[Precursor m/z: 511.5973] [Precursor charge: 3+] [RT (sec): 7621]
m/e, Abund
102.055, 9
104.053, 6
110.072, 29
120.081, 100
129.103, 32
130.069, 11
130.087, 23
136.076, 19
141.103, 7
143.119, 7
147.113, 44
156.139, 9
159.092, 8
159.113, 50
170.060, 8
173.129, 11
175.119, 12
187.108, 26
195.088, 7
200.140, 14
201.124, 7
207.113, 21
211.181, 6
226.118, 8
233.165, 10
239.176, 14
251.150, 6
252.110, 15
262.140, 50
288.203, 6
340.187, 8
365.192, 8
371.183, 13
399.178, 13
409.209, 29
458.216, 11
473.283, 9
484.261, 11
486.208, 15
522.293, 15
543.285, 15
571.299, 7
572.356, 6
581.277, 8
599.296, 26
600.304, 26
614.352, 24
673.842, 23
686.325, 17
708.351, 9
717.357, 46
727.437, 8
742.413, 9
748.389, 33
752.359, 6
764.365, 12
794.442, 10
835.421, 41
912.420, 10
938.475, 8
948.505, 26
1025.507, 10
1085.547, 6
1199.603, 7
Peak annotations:
147.113 y1
262.140 y2
409.209 y3
522.293 y4
748.389 y6
835.421 y7
948.505 y8
543.285 y9++
1199.603 y11
600.304 y11++
673.842 y12++
717.357 y13++
187.108 b2
129.103 y1-H2O
130.087 y1-NH3
708.351 y13-H2O++
159.113 a2
173.129 int. LS-CO
195.088 int. GH
201.124 int. LS
251.150 int. HL
252.110 int. GGH
340.187 int. PEL
365.192 int. GGHL
399.178 int. FGGH
102.055 imm E
110.072 imm H
120.081 imm F
Possible peptides: {"VSFGGHLSPELFDK": "99%"}
PTMs: none; Share of listed intensity explained: 64%; Bonds covered: 11 of 13; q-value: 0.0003; Protein's organism: Gallus gallus; Observed mass: 1531.770 Da

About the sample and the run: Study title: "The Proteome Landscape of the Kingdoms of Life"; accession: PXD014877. Conditions of this sample: organism: Gallus gallus; fraction: high-pH fraction 7. The protease used was trypsin. Precursors were fragmented using HCD; instrument: Q Exactive.